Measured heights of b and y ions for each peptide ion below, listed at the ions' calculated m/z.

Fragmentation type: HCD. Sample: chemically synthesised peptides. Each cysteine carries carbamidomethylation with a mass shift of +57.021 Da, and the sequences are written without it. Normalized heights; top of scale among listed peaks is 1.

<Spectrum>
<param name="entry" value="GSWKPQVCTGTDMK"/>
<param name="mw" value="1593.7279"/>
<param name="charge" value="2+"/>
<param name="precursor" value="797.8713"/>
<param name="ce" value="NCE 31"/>
<x>147.1128 278.1533 331.1401 393.1802 459.2350 551.2494 568.7574 632.8049 652.2971 684.3464 725.8445 783.4148 812.3277 911.3961 1039.4547 1136.5074 1264.6024 1317.5892</x>
<relInt>0.09 0.16 0.04 0.03 0.03 0.04 0.04 0.12 0.04 0.01 0.01 0.04 0.10 0.07 0.03 1.00 0.04 0.07</relInt>
<ann>"y1" "y2" "b3" "y3" "b4" "y5" "y10^2" "y11^2" "y6" "b6" "y12^2" "b7" "y7" "y8" "y9" "y10" "y11" "b12"</ann>
</Spectrum>

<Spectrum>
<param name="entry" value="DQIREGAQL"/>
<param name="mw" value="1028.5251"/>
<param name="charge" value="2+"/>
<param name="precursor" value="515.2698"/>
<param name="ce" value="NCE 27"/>
<x>132.1019 244.0928 260.1605 350.1747 357.1768 385.6932 449.7225 513.2780 517.2617 642.3206 673.3628 699.3420 770.3792 786.4468 898.4377</x>
<relInt>0.27 0.64 0.14 0.03 0.05 0.18 0.21 0.19 0.04 0.10 0.33 0.16 1.00 0.47 0.60</relInt>
<ann>"y1" "b2" "y2" "b6^2" "b3" "b7^2" "b8^2" "b4" "y5" "b5" "y6" "b6" "b7" "y7" "b8"</ann>
</Spectrum>

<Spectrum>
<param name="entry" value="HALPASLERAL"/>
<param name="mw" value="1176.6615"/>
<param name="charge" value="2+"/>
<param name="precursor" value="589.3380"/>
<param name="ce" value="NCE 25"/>
<x>132.1019 209.1033 322.1874 359.2401 428.7480 485.2900 488.2827 490.2773 523.7907 688.3988 759.4359 856.4887 969.5728 1040.6099</x>
<relInt>0.02 0.54 0.46 0.02 0.03 0.05 0.03 0.01 0.03 0.02 0.02 1.00 0.44 0.12</relInt>
<ann>"y1" "b2" "b3" "y3" "y8^2" "y9^2" "y4" "b5" "b10^2" "y6" "y7" "y8" "y9" "y10"</ann>
</Spectrum>

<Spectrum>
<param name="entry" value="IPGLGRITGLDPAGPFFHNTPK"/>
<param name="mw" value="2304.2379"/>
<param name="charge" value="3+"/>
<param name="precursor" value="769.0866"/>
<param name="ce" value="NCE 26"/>
<x>147.1128 211.1441 244.1656 345.2133 372.1954 433.2664 445.7296 494.2560 522.7667 547.3218 596.3151 606.8116 631.3668 659.8775 664.3251 743.3835 865.5254 890.4519 963.0051 978.6095 987.5047 1031.5471 1044.5261 1048.0579 1093.6365 1096.5842 1115.5632 1212.6160 1261.7263 1318.7478 1327.6429</x>
<relInt>0.11 0.11 0.09 0.06 0.04 0.04 0.04 0.24 0.32 0.43 0.06 1.00 0.10 0.10 0.10 0.07 0.07 0.06 0.07 0.05 0.24 0.12 0.29 0.26 0.59 0.24 0.07 0.25 0.09 0.08 0.05</relInt>
<ann>"y1" "b2" "y2" "y3" "y6^2" "b9^2" "y7^2" "y8^2" "y9^2" "b11^2" "y5" "y11^2" "b13^2" "b14^2" "y12^2" "y6" "b9" "y7" "y18^2" "b10" "y8" "b20^2" "y9" "y20^2" "b11" "y21^2" "y10" "y11" "b13" "b14" "y12"</ann>
</Spectrum>

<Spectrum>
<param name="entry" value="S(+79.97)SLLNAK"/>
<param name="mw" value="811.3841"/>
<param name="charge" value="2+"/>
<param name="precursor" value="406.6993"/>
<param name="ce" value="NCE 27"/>
<x>147.1128 218.1499 255.0377 279.6841 332.1928 368.1217 445.2769 558.3610 645.3930</x>
<relInt>0.16 0.13 0.01 0.10 0.24 0.04 1.00 0.35 0.27</relInt>
<ann>"y1" "y2" "b2" "y5^2" "y3" "b3" "y4" "y5" "y6"</ann>
</Spectrum>

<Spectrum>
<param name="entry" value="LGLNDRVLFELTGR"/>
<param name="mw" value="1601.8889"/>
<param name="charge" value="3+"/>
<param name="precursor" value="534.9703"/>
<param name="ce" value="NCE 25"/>
<x>171.1128 223.6397 232.1404 284.1969 333.1881 335.1876 361.6952 384.7218 418.2372 441.2638 446.2722 514.7980 545.8220 575.3148 579.3193 603.3355 635.8613 660.3569 669.3679 686.3852 716.8990 722.3832 745.4097 768.4363 835.4672 881.5203 1028.5887 1157.6313</x>
<relInt>0.08 0.02 0.05 0.03 0.14 0.01 0.08 0.07 0.02 0.11 0.23 0.05 0.04 0.25 0.11 0.08 0.02 0.42 0.02 0.01 0.37 0.31 1.00 0.15 0.04 0.11 0.03 0.03</relInt>
<ann>"b2" "y4^2" "y2" "b3" "y3" "b6^2" "y6^2" "b7^2" "y7^2" "b8^2" "y4" "b9^2" "y9^2" "y5" "b10^2" "y10^2" "b11^2" "y11^2" "b6" "b12^2" "y12^2" "y6" "y13^2" "b7" "y7" "b8" "b9" "b10"</ann>
</Spectrum>

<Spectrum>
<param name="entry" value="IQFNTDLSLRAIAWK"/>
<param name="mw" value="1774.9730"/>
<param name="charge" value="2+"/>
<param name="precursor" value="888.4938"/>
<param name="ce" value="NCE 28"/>
<x>147.1128 242.1499 333.1921 389.2183 404.2292 767.9225 831.9517 944.5676 1057.6517 1172.6786 1273.7263 1372.7583 1387.7692 1443.7954 1534.8376</x>
<relInt>0.40 1.00 0.80 0.20 0.60 1.00 0.40 0.40 0.40 0.20 0.20 0.40 0.40 0.60 0.80</relInt>
<ann>"y1" "b2" "y2" "b3" "y3" "y13^2" "y14^2" "y8" "y9" "y10" "y11" "b12" "y12" "b13" "y13"</ann>
</Spectrum>

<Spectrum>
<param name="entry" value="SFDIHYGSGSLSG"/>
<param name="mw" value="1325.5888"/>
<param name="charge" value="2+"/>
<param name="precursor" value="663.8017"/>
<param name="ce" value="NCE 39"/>
<x>163.0713 235.1077 276.1554 350.1347 463.2187 489.2380 600.2776 763.3409 820.3624 864.3846 907.3945 964.4159 1051.4480</x>
<relInt>1.00 0.17 0.02 0.46 0.05 0.02 0.48 0.25 0.10 0.02 0.06 0.07 0.12</relInt>
<ann>"y2" "b2" "y3" "b3" "b4" "y10^2" "b5" "b6" "b7" "y9" "b8" "b9" "b10"</ann>
</Spectrum>

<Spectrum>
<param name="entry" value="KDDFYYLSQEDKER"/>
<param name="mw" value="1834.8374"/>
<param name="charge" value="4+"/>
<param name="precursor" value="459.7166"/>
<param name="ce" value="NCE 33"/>
<x>175.1190 216.6319 244.1292 274.1454 304.1616 359.1561 402.6960 432.2565 446.2120 502.7540 506.2245 547.2834 584.2856 665.8173 669.2878 676.3260 804.3846 832.3512 891.4166 1004.5007</x>
<relInt>0.26 0.02 0.29 0.03 0.09 0.15 0.09 0.24 1.00 0.63 0.36 0.23 0.23 0.01 0.33 0.41 0.18 0.09 0.43 0.03</relInt>
<ann>"y1" "y3^2" "b2" "y4^2" "y2" "b3" "y6^2" "y3" "y7^2" "y8^2" "b4" "y4" "y9^2" "y10^2" "b5" "y5" "y6" "b6" "y7" "y8"</ann>
</Spectrum>

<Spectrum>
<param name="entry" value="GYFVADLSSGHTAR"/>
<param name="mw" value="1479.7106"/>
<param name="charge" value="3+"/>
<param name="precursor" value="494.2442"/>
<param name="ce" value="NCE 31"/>
<x>175.1190 221.0921 242.6350 246.1561 271.1457 314.6617 347.2037 358.1777 368.1605 414.7198 467.2289 472.2332 484.2627 507.7518 541.2841 557.2860 618.2882 628.3162 630.8202 653.2930 715.3482 828.4323 943.4592 1014.4963 1113.5647</x>
<relInt>0.29 0.36 0.03 0.08 0.03 0.08 0.14 0.26 0.31 0.35 0.02 0.34 0.11 1.00 0.24 0.33 0.11 0.44 0.15 0.03 0.82 0.20 0.22 0.32 0.01</relInt>
<ann>"y1" "b2" "y4^2" "y2" "y5^2" "y6^2" "y3" "y7^2" "b3" "y8^2" "b4" "y9^2" "y4" "y10^2" "y5" "y11^2" "b12^2" "y6" "y12^2" "b6" "y7" "y8" "y9" "y10" "y11"</ann>
</Spectrum>

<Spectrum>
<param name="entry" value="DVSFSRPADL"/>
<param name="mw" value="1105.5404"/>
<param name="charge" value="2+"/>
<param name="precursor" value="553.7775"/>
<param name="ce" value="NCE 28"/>
<x>132.1019 215.1026 247.1288 302.1347 415.2187 446.7298 571.3198 658.3519 692.3362 805.4203 860.4261 892.4523 975.4531</x>
<relInt>0.05 0.37 0.04 0.11 0.11 0.04 0.07 0.39 0.08 0.25 0.03 1.00 0.04</relInt>
<ann>"y1" "b2" "y2" "b3" "y4" "y8^2" "y5" "y6" "b6" "y7" "b8" "y8" "b9"</ann>
</Spectrum>

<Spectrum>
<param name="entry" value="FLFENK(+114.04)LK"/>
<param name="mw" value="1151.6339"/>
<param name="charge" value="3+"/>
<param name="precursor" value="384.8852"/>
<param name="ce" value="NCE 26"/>
<x>147.1128 260.1969 261.1598 408.2282 446.7480 502.3347 616.3777 745.4203 892.4887</x>
<relInt>0.55 0.80 0.92 0.14 0.28 0.32 1.00 0.90 0.24</relInt>
<ann>"y1" "y2" "b2" "b3" "y6^2" "y3" "y4" "y5" "y6"</ann>
</Spectrum>

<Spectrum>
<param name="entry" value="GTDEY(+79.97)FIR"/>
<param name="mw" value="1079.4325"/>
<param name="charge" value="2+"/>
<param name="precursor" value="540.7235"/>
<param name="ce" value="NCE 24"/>
<x>159.0764 175.1190 274.1034 288.2030 403.1460 404.1755 435.2714 461.6890 512.2128 646.1756 678.3011 793.2440 807.3437 906.3281 922.3706</x>
<relInt>0.32 0.26 0.08 0.12 0.06 0.05 0.24 0.73 0.18 0.03 0.62 0.03 0.39 0.03 1.00</relInt>
<ann>"b2" "y1" "b3" "y2" "b4" "y5^2" "y3" "y6^2" "y7^2" "b5" "y4" "b6" "y5" "b7" "y6"</ann>
</Spectrum>

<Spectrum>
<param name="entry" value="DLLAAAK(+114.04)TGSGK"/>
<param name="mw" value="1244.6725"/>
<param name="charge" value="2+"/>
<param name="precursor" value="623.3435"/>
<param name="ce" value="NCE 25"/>
<x>147.1128 204.1343 229.1183 291.1663 342.2024 348.1878 381.7089 399.2294 413.2395 417.2274 449.2354 452.7460 484.2766 509.2880 555.3137 565.8300 691.3734 762.4105 797.4516 833.4476 904.4847 1017.5687 1042.5527</x>
<relInt>0.07 0.05 0.55 0.03 0.54 0.11 0.02 0.06 0.31 0.05 0.20 0.17 0.19 0.56 0.09 0.11 0.34 0.55 0.06 0.86 1.00 0.23 0.03</relInt>
<ann>"y1" "y2" "b2" "y3" "b3" "y4" "y7^2" "b7^2" "b4" "y8^2" "y5" "y9^2" "b5" "y10^2" "b6" "y11^2" "y6" "y7" "b7" "y8" "y9" "y10" "b10"</ann>
</Spectrum>